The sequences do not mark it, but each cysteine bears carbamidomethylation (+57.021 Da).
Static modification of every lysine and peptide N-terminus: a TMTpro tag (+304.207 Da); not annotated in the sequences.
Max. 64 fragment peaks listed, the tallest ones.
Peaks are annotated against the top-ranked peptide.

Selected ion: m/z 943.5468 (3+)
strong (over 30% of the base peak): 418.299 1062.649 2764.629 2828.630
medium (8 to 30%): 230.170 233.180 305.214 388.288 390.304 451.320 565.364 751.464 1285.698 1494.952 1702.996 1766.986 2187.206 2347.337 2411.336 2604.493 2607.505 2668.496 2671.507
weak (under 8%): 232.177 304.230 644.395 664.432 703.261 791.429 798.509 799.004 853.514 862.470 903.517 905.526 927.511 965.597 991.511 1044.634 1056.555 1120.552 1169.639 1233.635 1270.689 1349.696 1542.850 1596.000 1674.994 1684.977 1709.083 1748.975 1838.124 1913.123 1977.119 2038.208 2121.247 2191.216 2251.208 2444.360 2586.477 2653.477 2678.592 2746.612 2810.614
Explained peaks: 305.21 intact tag | 390.30 a1 | 418.30 b1 | 451.32 y1 | 565.36 y2 | 644.40 b3 | 664.43 y3 | 703.26 internal-PEM[Oxidation]AEE | 751.46 y4 | 791.43 b4 | 798.51 y9^2 | 799.00 y9^2 isotope | 862.47 b5 | 927.51 b6-CH4SO | 965.60 y6 | 991.51 b6 | 1044.63 y7-H2O | 1056.56 b7-CH4SO | 1062.65 y7 | 1120.55 b7 | 1169.64 b8-CH4SO | 1233.64 b8 | 1270.69 b9-CH4SO | 1494.95 y8 | 1596.00 y9 | 1703.00 b10-CH4SO | 1709.08 y10 | 1748.98 b10-H2O | 1766.99 b10 | 1838.12 y11 | 1913.12 b12-CH4SO | 1977.12 b12 | 2038.21 y13 | 2121.25 y14-CH4SO | 2347.34 y16-CH4SO | 2411.34 y16 | 2828.63 p
Assignment: LPEM[Oxidation]AEEITKPLTSVNK (prob. 99%)
Modified residues: oxidation on M4; Error: -0.0 ppm; Cleavages seen: 15 of 16; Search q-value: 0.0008; Protein: Flotillin (FLOT1, A0A9F2RB87); Location: 361-377; Taxon: Python bivittatus

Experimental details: Source species: Python bivittatus. Experimental condition: material: heart ventricle tissue; mixed: pooled feeding timepoints (TMT multiplex). Proteolysis was carried out with trypsin. Tandem mass spectra were obtained on Q Exactive HF-X. Peaks come from MaxQuant's processed lists, in which most multiply charged fragments are given as 1+.